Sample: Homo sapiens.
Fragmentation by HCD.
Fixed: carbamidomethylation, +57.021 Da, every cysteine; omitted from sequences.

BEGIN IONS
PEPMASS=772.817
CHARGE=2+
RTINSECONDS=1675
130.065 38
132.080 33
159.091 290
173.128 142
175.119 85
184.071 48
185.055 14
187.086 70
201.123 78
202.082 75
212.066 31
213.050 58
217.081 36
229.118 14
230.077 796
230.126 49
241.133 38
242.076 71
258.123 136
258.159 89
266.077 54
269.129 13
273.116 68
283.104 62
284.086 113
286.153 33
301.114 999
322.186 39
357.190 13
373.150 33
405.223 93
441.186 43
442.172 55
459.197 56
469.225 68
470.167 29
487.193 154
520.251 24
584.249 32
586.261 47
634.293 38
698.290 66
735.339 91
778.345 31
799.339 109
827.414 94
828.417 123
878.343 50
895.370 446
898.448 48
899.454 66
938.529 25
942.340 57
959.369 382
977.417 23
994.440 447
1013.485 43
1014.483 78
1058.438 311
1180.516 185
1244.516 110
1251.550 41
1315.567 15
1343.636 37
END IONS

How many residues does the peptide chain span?
Peptide length = 12 residues.

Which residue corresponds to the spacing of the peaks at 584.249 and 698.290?
Gap: 114.041 | Match: asparagine (N) | Residue mass: 114.043

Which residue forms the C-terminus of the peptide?
Arginine (R)

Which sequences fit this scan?
- NDAWVCTNDM(+15.99)FR [0.99]

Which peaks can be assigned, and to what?
159.091 is immonium W; 175.119 is y1; 202.082 is a2; 212.066 is b2-H2O; 213.050 is b2-NH3; 230.077 is b2; 258.123 is int. AW; 258.159 is int. WV-CO; 273.116 is a3; 283.104 is b3-H2O; 284.086 is b3-NH3; 286.153 is int. WV; 301.114 is b3; 322.186 is y2; 357.190 is int. AWV; 373.150 is int. DAW; 405.223 is y3-CH4SO; 459.197 is a4; 469.225 is y3; 470.167 is b4-NH3; 487.193 is b4; 520.251 is y4-CH4SO; 584.249 is y4; 586.261 is b5; 634.293 is y5-CH4SO; 698.290 is y5; 735.339 is y6-CH4SO; 799.339 is y6; 895.370 is y7-CH4SO; 942.340 is y7-NH3; 959.369 is y7; 994.440 is y8-CH4SO; 1058.438 is y8; 1180.516 is y9-CH4SO; 1244.516 is y9; 1251.550 is y10-CH4SO

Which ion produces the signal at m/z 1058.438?
m/z: 1058.438 | Ion: y8 | Description: the last 8 residues (VCTNDMFR), charge 1+

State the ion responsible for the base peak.
Ion b3 is the peak at m/z 301.114: the first 3 residues (NDA), charge 1+.

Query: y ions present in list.
y1, y2, y3, y4, y5, y6, y7, y8 and y9.

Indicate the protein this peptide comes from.
Nuclear transport factor 2 (NUTF2, P61970), residues 109 to 120.